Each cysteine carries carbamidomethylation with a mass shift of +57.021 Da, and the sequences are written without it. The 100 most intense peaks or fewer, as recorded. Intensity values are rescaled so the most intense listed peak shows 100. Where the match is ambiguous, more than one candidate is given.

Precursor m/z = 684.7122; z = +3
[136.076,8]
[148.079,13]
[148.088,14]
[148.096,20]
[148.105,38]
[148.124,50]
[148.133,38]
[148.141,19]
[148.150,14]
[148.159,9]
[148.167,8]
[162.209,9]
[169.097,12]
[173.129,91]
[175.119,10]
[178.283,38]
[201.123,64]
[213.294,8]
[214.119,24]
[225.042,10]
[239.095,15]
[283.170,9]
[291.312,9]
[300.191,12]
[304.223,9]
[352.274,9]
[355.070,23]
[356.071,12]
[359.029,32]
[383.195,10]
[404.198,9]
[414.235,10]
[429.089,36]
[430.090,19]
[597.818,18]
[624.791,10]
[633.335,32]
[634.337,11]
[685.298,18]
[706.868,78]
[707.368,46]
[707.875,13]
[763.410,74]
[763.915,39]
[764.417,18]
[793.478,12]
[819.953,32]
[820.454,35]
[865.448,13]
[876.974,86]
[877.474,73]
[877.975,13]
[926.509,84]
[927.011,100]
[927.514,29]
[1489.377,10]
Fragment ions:
* 175.119 = y(1) +R
* 597.818 = y(11)++
* 633.335 = y(12)++ +A
* 706.868 = y(13)++ +F
* 763.410 = y(14)++ +L
* 819.953 = y(15)++ +L
* 876.974 = y(16)++ +N
* 926.509 = y(17)++ +V
* 201.123 = b(2) +TV
* 300.191 = b(3) +V
* 414.235 = b(4) +N
* 173.129 = a(2)
* 214.119 = int. VN
* 136.076 = imm(Y)
* 707.368 = y(13)++ 13C
* 707.875 = y(13)++ 13C2
* 763.915 = y(14)++ 13C
* 764.417 = y(14)++ 13C2
* 820.454 = y(15)++ 13C
* 877.474 = y(16)++ 13C
* 877.975 = y(16)++ 13C2
* 927.011 = y(17)++ 13C
* 927.514 = y(17)++ 13C2
Ranking:
* TVVNLLFAAYSGDVSALRR (90%)
Modifications: none | Formula: C92H150N26O27 | Theoretical neutral mass: 2051.1164 Da | Error: -0.8 ppm | Intensity explained: 64% | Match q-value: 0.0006 | From protein: Glutaminase liver isoform, mitochondrial (GLS2, Q9UI32) | Organism: Homo sapiens

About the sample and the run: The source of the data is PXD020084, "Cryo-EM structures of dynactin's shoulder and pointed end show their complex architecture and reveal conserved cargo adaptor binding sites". Sample species: Homo sapiens. Structural study of the dynactin complex combining cryo-EM with crosslinking mass spectrometry to build models of the shoulder and pointed end. Purified dynactin was crosslinked with BS3, digested, and crosslinked peptides were enriched by strong cation exchange and size exclusion chromatography fractionation before LC-MS/MS; crosslinks support subunit assignment. The enzyme used for digestion was trypsin. The instrument in this experiment was Orbitrap Fusion Lumos.